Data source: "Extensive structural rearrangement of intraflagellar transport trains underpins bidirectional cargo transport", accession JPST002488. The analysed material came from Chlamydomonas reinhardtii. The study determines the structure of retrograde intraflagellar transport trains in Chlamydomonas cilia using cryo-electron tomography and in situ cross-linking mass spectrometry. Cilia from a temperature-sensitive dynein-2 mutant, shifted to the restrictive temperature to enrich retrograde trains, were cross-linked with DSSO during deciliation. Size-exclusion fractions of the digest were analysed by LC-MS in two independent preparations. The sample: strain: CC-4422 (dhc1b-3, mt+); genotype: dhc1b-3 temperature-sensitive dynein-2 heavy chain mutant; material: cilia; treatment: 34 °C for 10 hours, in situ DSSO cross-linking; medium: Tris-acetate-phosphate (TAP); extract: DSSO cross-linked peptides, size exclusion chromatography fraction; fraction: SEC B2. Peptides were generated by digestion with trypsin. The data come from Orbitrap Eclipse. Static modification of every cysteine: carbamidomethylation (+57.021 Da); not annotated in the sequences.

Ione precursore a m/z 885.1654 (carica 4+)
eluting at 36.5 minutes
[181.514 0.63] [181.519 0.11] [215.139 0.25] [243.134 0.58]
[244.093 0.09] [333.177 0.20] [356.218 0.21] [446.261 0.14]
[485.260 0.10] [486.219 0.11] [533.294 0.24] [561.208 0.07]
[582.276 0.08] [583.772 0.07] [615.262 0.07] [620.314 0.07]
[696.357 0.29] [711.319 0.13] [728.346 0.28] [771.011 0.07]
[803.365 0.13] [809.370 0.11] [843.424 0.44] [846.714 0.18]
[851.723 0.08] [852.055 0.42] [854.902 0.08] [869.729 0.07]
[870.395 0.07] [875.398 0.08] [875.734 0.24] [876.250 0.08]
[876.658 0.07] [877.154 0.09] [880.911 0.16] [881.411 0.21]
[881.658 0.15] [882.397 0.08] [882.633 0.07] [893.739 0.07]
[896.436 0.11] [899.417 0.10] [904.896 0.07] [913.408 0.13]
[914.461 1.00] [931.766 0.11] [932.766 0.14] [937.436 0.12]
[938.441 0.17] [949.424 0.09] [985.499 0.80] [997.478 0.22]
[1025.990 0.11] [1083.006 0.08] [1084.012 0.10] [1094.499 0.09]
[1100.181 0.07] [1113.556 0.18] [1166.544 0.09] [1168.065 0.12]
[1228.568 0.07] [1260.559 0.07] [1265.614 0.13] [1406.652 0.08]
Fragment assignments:
  333.177 y3
  446.261 y4
  533.294 y5
  696.357 y6
  843.424 y7
  914.461 y8
  985.499 y9
  1113.556 y10
  1083.006 y21^2
  1168.065 y23^2
  881.411 y25^3
  937.436 y27^3
  243.134 b2
  356.218 b3
  485.260 b4
  728.346 b6
  896.436 b8
  1260.559 b11
  582.276 b5-NH3
  711.319 b6-NH3
  938.441 b18-H2O^2
  215.139 a2
  880.911 precursor-NH3^4
  244.093 int EN
  486.219 int ELEN
Likeliest peptide: IELENEPAFCGLGPSHAAVGM[+15.9949]NNQAAFYSLGEK [99%]
Mods: oxidation on M21
Chemical formula: C154H233N41O51S2
Mass error: -0.4 ppm
Matched intensity: 56%
Backbone bonds with an ion: 16 of 32
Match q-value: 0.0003
From protein: Intraflagellar transport protein 144 (IFT144, A9XPA7)
Residues: 397-429